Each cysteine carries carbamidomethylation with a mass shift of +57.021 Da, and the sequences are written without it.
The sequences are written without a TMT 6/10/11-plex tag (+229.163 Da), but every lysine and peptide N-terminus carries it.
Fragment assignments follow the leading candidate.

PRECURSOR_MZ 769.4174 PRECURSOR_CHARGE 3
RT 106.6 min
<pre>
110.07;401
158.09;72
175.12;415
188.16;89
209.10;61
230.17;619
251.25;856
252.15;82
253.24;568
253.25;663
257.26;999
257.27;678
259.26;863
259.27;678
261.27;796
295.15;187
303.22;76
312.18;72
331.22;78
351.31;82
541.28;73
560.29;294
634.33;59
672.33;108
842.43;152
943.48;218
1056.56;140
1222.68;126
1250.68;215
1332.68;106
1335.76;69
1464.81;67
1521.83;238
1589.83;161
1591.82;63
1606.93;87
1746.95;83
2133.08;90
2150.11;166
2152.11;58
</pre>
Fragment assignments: y1 175.12, y2 312.18, y5 541.28, y6 672.33, y8 842.43, y9 943.48, y10 1056.56, y12 1332.68, y14 1746.95, b1 331.22, b3 560.29, b7 1250.68, b9 1464.81, b10 1521.83, y1-NH3 158.09, y2-NH3 295.15, a1 303.22, a7 1222.68, Imm-H 110.07, whole tag 230.17
Rank 1: TNDGKFEITGIMGTAHR, 0.99
Modified residues: only the fixed ones | Monoisotopic mass: 2305.2254 Da | Intensity explained: 34% | Bond coverage: 11 of 16 | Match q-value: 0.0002 | Precursor neutral mass: 2305.230 Da

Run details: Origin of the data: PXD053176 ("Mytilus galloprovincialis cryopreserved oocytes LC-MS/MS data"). The sample material stems from Mytilus galloprovincialis. Digestion protease: trypsin. Acquisition instrument: LTQ Orbitrap Elite.